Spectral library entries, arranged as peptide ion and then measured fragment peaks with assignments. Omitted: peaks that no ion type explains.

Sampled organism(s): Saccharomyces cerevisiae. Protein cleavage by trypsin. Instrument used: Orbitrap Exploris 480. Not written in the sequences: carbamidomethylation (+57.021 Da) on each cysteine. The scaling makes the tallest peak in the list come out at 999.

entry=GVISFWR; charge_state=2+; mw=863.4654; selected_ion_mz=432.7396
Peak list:
120.0810  86 [imm(F)], 129.1022  676 [a2], 129.1147  33 [imm(R)], 157.0972  166 [b2], 157.1103  19 [y1-H2O]
158.0925  27 [y1-NH3], 159.0919  65 [imm(W)], 173.1290  80 [int(IS-CO)], 175.1190  138 [y1], 201.1237  73 [int(IS)]
344.1701  122 [y2-NH3], 361.1992  81 [y2], 508.2673  221 [y3], 577.2887  32 [y4-H2O], 578.2681  47 [y4-NH3]
595.2985  999 [y4], 690.3767  27 [y5-H2O], 708.3813  721 [y5]
Conf.: firm, 99%